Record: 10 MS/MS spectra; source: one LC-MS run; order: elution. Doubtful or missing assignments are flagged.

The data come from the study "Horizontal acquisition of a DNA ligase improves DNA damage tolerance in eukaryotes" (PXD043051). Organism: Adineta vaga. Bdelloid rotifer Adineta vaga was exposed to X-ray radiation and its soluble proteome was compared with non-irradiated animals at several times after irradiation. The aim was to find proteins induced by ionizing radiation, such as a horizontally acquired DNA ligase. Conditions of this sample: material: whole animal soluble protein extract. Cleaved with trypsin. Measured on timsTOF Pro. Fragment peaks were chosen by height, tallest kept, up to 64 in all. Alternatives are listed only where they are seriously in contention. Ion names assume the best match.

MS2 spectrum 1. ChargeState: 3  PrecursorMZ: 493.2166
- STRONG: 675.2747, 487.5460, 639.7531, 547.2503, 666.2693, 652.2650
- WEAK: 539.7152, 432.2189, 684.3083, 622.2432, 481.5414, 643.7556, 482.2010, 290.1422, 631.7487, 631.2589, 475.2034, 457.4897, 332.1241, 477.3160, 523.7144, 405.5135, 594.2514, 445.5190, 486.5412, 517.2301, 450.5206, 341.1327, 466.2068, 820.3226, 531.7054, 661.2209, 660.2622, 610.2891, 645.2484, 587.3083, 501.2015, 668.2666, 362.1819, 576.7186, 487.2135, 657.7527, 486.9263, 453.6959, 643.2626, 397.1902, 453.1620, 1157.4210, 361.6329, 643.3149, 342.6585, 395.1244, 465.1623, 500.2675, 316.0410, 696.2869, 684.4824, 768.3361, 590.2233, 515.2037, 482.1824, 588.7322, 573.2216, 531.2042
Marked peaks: 290.14 (y2); 432.22 (y4); 547.25 (y5); 684.31 (y6); 342.66 (y6++); 539.72 (y9++); 639.75 (y11++); 675.27 (y12++); 450.52 (y12+++); 341.13 (b6++); 466.21 (b8++); 523.71 (b9++); 652.27 (b12++); 531.20 (y9-NH3++); 666.27 (y12-H2O++); 332.12 (b6-H2O++); 515.20 (b9-NH3++); 643.26 (b12-H2O++); 643.76 (b12-NH3++); 487.21 (parent-H2O+++); 487.55 (parent-NH3+++); 395.12 (NE[Cation:Ca]L internal)
Possible identities:
* KAAENELHDAADR plus a calcium ion in place of two protons (+37.947 Da), site not determined (prob. 90%)

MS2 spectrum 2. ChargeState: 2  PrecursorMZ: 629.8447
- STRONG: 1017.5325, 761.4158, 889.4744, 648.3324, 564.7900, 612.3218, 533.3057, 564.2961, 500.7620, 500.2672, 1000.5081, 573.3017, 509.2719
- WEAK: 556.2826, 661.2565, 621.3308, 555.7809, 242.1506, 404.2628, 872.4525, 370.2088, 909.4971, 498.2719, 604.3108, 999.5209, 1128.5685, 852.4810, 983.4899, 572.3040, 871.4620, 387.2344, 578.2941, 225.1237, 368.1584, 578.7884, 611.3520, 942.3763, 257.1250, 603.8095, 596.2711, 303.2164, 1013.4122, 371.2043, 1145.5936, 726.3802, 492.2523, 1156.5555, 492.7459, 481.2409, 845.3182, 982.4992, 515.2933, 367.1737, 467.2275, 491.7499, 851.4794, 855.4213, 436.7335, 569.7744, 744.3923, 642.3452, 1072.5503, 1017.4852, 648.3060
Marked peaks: 303.22 (y2); 404.26 (y3); 533.31 (y4); 648.33 (y5); 761.42 (y6); 889.47 (y7); 1017.53 (y8); 509.27 (y8++); 1145.59 (y9); 573.30 (y9++); 242.15 (b2); 370.21 (b3); 498.27 (b4); 611.35 (b5); 726.38 (b6); 855.42 (b7); 387.23 (y3-NH3); 515.29 (y4-H2O); 744.39 (y6-NH3); 871.46 (y7-H2O); 872.45 (y7-NH3); 436.73 (y7-NH3++); 999.52 (y8-H2O); 1000.51 (y8-NH3); 500.27 (y8-H2O++); 500.76 (y8-NH3++); 1128.57 (y9-NH3); 564.30 (y9-H2O++); 564.79 (y9-NH3++); 225.12 (b2-NH3); 481.24 (b4-NH3); 621.33 (parent-NH3++); 257.13 (QQ internal)
Possible identities:
* LQQQLDETKR (prob. 99%)
Mods: none | Matched intensity: 76% | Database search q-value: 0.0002 | Peptide ends: one end was not made by the enzyme

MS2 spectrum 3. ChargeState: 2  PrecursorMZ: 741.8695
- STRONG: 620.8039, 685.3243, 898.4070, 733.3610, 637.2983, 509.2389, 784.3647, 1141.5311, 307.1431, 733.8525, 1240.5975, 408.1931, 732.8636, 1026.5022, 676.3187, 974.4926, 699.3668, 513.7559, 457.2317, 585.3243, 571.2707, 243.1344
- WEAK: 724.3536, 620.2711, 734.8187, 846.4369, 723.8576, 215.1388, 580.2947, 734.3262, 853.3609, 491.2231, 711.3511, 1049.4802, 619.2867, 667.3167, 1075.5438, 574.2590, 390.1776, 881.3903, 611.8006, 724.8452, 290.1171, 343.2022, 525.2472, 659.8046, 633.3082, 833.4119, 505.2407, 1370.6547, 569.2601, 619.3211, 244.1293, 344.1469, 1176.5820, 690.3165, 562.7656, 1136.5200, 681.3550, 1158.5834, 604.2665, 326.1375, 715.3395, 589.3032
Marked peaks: 307.14 (y2); 408.19 (y3); 509.24 (y4); 637.30 (y5); 784.36 (y6); 898.41 (y7); 1026.50 (y8); 513.76 (y8++); 1141.53 (y9); 571.27 (y9++); 1240.60 (y10); 620.80 (y10++); 685.32 (y11++); 243.13 (b2); 457.23 (b4); 585.32 (b5); 699.37 (b6); 846.44 (b7); 974.49 (b8); 1075.54 (b9); 1176.58 (b10); 290.12 (y2-NH3); 390.18 (y3-H2O); 491.22 (y4-H2O); 619.29 (y5-H2O); 620.27 (y5-NH3); 881.39 (y7-NH3); 505.24 (y8-NH3++); 611.80 (y10-H2O++); 676.32 (y11-H2O++); 681.36 (b6-H2O); 1158.58 (b10-H2O); 659.80 (b11-H2O++); 215.14 (a2); 732.86 (parent-H2O++); 244.13 (DK internal); 326.14 (EVD-H2O internal); 344.15 (EVD internal)
Possible identities:
* IEVDKNFQTTC[Carbamidomethyl]K (prob. 75%)

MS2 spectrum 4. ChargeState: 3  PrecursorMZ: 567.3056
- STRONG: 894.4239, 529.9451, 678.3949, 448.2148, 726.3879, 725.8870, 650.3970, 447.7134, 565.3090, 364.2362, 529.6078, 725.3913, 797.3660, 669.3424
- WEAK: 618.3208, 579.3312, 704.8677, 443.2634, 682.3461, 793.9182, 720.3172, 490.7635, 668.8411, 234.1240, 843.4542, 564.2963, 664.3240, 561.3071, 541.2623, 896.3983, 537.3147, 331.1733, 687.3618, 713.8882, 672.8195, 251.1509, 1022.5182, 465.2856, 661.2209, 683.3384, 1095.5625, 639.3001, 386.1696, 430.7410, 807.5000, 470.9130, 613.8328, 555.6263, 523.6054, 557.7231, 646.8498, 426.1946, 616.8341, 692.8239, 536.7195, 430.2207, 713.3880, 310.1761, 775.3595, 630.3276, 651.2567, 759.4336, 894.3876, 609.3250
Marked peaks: none made
Possible identities: unknown

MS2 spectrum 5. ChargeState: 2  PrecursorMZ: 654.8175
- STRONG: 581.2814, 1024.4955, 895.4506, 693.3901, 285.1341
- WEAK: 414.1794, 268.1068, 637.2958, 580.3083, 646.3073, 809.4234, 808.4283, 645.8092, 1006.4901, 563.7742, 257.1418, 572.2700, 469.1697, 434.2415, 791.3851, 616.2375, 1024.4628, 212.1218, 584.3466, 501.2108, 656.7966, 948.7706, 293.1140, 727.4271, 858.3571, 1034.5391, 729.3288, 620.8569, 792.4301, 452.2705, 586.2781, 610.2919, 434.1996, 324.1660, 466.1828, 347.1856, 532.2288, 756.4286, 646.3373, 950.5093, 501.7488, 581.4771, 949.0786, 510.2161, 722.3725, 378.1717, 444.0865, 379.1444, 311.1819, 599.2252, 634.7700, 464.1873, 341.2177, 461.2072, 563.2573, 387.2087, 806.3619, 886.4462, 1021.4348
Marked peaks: 580.31 (y4); 693.39 (y5); 808.43 (y6); 895.45 (y7); 1024.50 (y8); 581.28 (y9++); 285.13 (b2); 414.18 (b3); 501.21 (b4); 616.24 (b5); 729.33 (b6); 858.36 (b7); 1021.43 (b8); 434.24 (y3-NH3); 791.39 (y6-NH3); 1006.49 (y8-H2O); 572.27 (y9-H2O++); 257.14 (a2); 645.81 (parent-H2O++); 646.31 (parent-NH3++); 293.11 (T[Formyl]Y internal); 469.17 (HESD internal)
Possible identities:
* FHESDIT[Formyl]YLR (prob. 90%)
Mods: formylation on T7 | Matched intensity: 71% | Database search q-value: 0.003

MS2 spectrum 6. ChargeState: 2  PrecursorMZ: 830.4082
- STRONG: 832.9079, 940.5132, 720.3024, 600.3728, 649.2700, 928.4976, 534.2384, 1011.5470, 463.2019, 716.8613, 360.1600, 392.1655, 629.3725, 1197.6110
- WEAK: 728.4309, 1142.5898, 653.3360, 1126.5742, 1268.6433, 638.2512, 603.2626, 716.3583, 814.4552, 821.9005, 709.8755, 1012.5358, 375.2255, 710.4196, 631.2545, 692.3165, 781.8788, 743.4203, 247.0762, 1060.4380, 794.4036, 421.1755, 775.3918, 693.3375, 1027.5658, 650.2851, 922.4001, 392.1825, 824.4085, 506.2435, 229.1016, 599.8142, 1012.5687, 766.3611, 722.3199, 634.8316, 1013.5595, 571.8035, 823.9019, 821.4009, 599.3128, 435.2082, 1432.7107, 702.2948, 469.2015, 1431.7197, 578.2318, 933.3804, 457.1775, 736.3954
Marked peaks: 375.23 (y3); 600.37 (y5); 728.43 (y6); 940.51 (y8); 1011.55 (y9); 1126.57 (y10); 1197.61 (y11); 599.31 (y11++); 1268.64 (y12); 634.83 (y12++); 1431.72 (y13); 716.36 (y13++); 781.88 (y14++); 229.10 (b2); 392.17 (b3); 463.20 (b4); 534.24 (b5); 649.27 (b6); 720.30 (b7); 1060.44 (b10); 710.42 (y6-H2O); 631.25 (b6-H2O); 702.29 (b7-H2O); 435.21 (a4); 506.24 (a5); 821.40 (parent-H2O++); 821.90 (parent-NH3++); 421.18 (YAAD internal); 599.81 (y11++ M+1); 716.86 (y13++ M+1); 1432.71 (y13 M+1)
Possible identities:
* PMYAADAPDQPKVEK (prob. 99%)
Mods: none | Matched intensity: 54% | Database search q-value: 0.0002 | Peptide ends: one end was not made by the enzyme

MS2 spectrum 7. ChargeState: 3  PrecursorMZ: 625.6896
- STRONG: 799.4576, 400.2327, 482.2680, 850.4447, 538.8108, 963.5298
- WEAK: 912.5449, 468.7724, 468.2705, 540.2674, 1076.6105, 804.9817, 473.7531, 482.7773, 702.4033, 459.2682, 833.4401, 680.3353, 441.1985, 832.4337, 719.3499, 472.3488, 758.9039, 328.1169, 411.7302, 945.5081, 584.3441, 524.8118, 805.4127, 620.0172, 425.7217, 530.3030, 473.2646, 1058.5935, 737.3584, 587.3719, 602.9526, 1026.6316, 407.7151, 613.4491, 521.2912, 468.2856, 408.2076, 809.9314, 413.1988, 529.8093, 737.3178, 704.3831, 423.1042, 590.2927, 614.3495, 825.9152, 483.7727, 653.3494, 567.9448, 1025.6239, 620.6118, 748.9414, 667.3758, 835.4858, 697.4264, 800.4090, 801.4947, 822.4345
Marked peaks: 472.35 (y4); 587.37 (y5); 702.40 (y6); 799.46 (y7); 400.23 (y7++); 912.54 (y8); 1025.62 (y9); 804.98 (y14++); 680.34 (b5); 737.36 (b6); 850.44 (b7); 425.72 (b7++); 963.53 (b8); 482.27 (b8++); 1076.61 (b9); 538.81 (b9++); 758.90 (b13++); 719.35 (b6-H2O); 832.43 (b7-H2O); 945.51 (b8-H2O); 473.26 (b8-H2O++); 473.75 (b8-NH3++); 1058.59 (b9-H2O); 529.81 (b9-H2O++); 620.02 (parent-NH3+++); 328.12 (PDD internal); 441.20 (LPDD internal); 540.27 (PDDLV internal); 653.35 (PDDLVL internal)
Possible identities:
* EHIDK[Carbamidomethyl]GLLLPDDLVLK (prob. 65%)

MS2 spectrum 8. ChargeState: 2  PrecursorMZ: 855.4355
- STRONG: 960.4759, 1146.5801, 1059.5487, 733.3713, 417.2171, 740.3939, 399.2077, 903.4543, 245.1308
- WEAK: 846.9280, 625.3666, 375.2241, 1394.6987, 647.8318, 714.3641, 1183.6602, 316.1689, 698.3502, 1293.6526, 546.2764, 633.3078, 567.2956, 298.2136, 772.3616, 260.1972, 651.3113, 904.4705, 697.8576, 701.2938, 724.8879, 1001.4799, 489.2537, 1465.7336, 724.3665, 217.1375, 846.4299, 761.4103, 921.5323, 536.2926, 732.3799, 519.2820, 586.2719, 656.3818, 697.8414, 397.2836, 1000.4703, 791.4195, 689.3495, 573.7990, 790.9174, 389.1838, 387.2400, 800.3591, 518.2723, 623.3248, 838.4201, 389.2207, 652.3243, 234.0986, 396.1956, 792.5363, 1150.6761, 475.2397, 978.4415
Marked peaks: none made
Possible identities: not identified

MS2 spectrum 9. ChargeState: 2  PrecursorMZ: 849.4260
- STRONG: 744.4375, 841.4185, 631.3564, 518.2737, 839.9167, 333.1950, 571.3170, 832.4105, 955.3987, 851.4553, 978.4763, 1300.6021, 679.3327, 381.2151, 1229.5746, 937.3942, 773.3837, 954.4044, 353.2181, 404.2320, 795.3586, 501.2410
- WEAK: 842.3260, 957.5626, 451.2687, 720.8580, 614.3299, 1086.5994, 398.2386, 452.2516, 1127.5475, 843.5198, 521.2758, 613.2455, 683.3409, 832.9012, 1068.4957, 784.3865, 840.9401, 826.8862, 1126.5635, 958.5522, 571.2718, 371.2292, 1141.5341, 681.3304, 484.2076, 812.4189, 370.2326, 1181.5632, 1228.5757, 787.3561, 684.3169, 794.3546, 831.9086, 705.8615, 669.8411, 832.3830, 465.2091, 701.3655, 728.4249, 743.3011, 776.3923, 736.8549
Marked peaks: 333.20 (y2); 404.23 (y3); 518.27 (y4); 631.36 (y5); 744.44 (y6); 843.52 (y7); 957.56 (y8); 1086.60 (y9); 954.40 (b9); 501.24 (y4-NH3); 614.33 (y5-NH3); 784.39 (y14-NH3++); 465.21 (b5-H2O); 937.39 (b9-NH3)
Possible identities:
* LNGT[Dehydrated]DEENVILNAWK (prob. 55%)
* LNGTD[Dehydrated]EENVILNAWK (prob. 30%)
Too few site-determining ions to place the modification firmly.

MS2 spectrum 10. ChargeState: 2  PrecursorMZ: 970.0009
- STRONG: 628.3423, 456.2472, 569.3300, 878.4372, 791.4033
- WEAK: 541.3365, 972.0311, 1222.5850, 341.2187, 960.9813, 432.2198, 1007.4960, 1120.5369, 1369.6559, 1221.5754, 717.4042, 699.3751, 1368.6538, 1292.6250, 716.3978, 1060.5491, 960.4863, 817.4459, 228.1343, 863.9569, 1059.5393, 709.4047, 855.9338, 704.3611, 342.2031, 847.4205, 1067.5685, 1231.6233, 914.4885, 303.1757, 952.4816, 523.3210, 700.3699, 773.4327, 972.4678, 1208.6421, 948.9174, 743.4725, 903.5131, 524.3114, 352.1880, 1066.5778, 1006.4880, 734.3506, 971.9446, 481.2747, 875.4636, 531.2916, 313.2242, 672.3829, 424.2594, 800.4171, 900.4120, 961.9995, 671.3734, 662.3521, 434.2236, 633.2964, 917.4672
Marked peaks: 303.18 (y2); 432.22 (y3); 531.29 (y4); 628.34 (y5); 791.40 (y6); 878.44 (y7); 1006.49 (y8); 1120.54 (y9); 228.13 (b2); 341.22 (b3); 817.45 (b7); 1059.54 (b9); 800.42 (b7-NH3); 1292.63 (b11-NH3); 313.22 (a3); 960.49 (parent-NH3++); 960.98 (parent-NH3++ M+1); 1007.50 (y8 M+1); 1060.55 (b9 M+1)
Possible identities:
* NLLEIFSNQSYPVEQR at M+2 (prob. 99%)
Mods: none | Matched intensity: 47% | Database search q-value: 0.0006